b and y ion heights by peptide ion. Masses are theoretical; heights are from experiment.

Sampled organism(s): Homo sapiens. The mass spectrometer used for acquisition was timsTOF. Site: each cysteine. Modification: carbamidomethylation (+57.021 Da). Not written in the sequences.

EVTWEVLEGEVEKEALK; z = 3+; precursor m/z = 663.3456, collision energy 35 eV
{501.777, 750} <y(9)++>
{516.245, 574} <b(4)+>
{622.840, 1000} <y(11)++>
{672.374, 639} <y(12)++>
{717.414, 352} <y(6)+>
{736.896, 611} <y(13)++>
{744.356, 417} <b(6)+>
{829.935, 657} <y(14)++>
{880.459, 519} <y(15)++>
{1002.547, 333} <y(9)+>
{1131.589, 343} <y(10)+>

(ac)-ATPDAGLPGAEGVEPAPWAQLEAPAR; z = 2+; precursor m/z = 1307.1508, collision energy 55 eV
{414.246, 472} <y(4)+>
{555.241, 1000} <b(6)+>
{668.325, 481} <b(7)+>
{784.431, 528} <y(7)+>
{855.468, 407} <y(8)+>
{1306.690, 259} <y(12)+>
{1404.664, 528} <b(15)+>

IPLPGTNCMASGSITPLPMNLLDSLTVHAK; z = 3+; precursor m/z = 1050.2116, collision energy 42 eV
{719.890, 921} <y(13)++>
{824.958, 528} <y(15)++>
{870.468, 764} <y(8)+>
{875.482, 1000} <y(16)++>

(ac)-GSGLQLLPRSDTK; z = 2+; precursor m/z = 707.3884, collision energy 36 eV
{357.177, 858} <b(4)+>
{485.235, 628} <b(5)+>
{598.320, 257} <b(6)+>
{606.321, 929} <y(5)+>
{703.373, 372} <y(6)+>
{711.404, 761} <b(7)+>
{816.457, 646} <y(7)+>
{929.541, 1000} <y(8)+>
{1057.600, 460} <y(9)+>

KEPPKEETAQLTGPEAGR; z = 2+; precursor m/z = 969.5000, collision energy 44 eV
{355.198, 1000} <b(3)+>
{529.273, 839} <y(5)+>
{687.342, 864} <y(7)+>
{1100.569, 605} <y(11)+>
{1229.612, 420} <y(12)+>

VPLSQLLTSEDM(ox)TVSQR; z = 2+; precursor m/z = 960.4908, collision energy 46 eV
{390.210, 1000} <y(3)+>
{590.326, 224} <y(5)+>
{638.387, 483} <b(6)+>
{751.471, 306} <b(7)+>
{852.519, 306} <b(8)+>
{939.551, 544} <b(9)+>
{981.431, 973} <y(8)+>
{1169.510, 299} <y(10)+>
{1523.737, 252} <y(13)+>

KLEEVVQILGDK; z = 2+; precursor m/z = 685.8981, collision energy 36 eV
{242.186, 452} <b(2)+>
{262.140, 468} <y(2)+>
{319.161, 436} <y(3)+>
{371.229, 258} <b(3)+>
{432.245, 355} <y(4)+>
{500.271, 242} <b(4)+>
{545.329, 457} <y(5)+>
{599.340, 452} <b(5)+>
{673.388, 312} <y(6)+>
{698.408, 285} <b(6)+>
{772.456, 1000} <y(7)+>
{826.467, 382} <b(7)+>
{871.525, 656} <y(8)+>
{939.551, 48} <b(8)+>
{1000.567, 134} <y(9)+>
{1129.610, 521} <y(10)+>
{1242.694, 290} <y(11)+>

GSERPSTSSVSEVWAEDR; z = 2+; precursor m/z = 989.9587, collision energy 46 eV
{430.204, 1000} <b(4)+>
{775.373, 923} <y(6)+>
{802.369, 141} <b(8)+>
{991.448, 833} <y(8)+>
{1177.548, 731} <y(10)+>
{1204.544, 1000} <b(12)+>

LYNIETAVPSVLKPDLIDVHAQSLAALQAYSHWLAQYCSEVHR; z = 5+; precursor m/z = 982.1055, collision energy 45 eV
{277.155, 688} <b(2)+>
{391.198, 1000} <b(3)+>
{504.282, 266} <b(4)+>
{787.352, 385} <y(6)+>
{793.370, 761} <y(12)++>
{1017.966, 459} <y(16)++>
{1074.508, 560} <y(17)++>
{1145.128, 193} <b(21)++>
{1145.545, 367} <y(19)++>
{1149.511, 183} <y(9)+>

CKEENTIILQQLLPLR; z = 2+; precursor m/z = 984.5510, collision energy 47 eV
{385.256, 829} <y(3)+>
{418.175, 530} <b(3)+>
{498.340, 547} <y(4)+>
{547.218, 769} <b(4)+>
{611.424, 427} <y(5)+>
{661.261, 564} <b(5)+>
{739.482, 496} <y(6)+>
{762.309, 436} <b(6)+>
{867.541, 1000} <y(7)+>
{875.393, 504} <b(7)+>
{980.625, 521} <y(8)+>
{988.477, 402} <b(8)+>
{1093.709, 291} <y(9)+>
{1101.561, 85} <b(9)+>
{1206.793, 179} <y(10)+>
{1229.620, 265} <b(10)+>
{1307.841, 77} <y(11)+>
{1357.678, 436} <b(11)+>
{1421.884, 385} <y(12)+>
{1583.846, 85} <b(13)+>
{1679.969, 504} <y(14)+>

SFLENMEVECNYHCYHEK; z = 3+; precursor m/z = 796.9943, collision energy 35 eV
{207.111, 131} <y(3)++>
{235.108, 503} <b(2)+>
{348.192, 656} <b(3)+>
{437.187, 574} <y(6)++>
{477.234, 541} <b(4)+>
{575.740, 426} <y(8)++>
{576.278, 426} <y(4)+>
{591.277, 328} <b(5)+>
{655.756, 514} <y(9)++>
{720.277, 306} <y(10)++>
{722.318, 355} <b(6)+>
{736.308, 49} <y(5)+>
{769.811, 268} <y(11)++>
{834.333, 372} <y(12)++>
{899.853, 459} <y(13)++>
{956.874, 552} <y(14)++>
{1021.396, 1000} <y(15)++>
{1036.431, 284} <y(7)+>
{1077.938, 465} <y(16)++>
{1079.471, 268} <b(9)+>

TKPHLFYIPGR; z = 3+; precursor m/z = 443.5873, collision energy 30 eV
{289.176, 152} <b(5)++>
{329.193, 1000} <y(3)+>
{362.711, 219} <b(6)++>
{442.277, 333} <y(4)+>
{464.262, 375} <b(4)+>
{501.780, 308} <y(8)++>
{550.306, 70} <y(9)++>
{577.346, 167} <b(5)+>
{605.341, 614} <y(5)+>
{614.353, 197} <y(10)++>
{724.414, 79} <b(6)+>
{752.409, 545} <y(6)+>
{865.493, 774} <y(7)+>
{887.477, 198} <b(7)+>
{1002.552, 73} <y(8)+>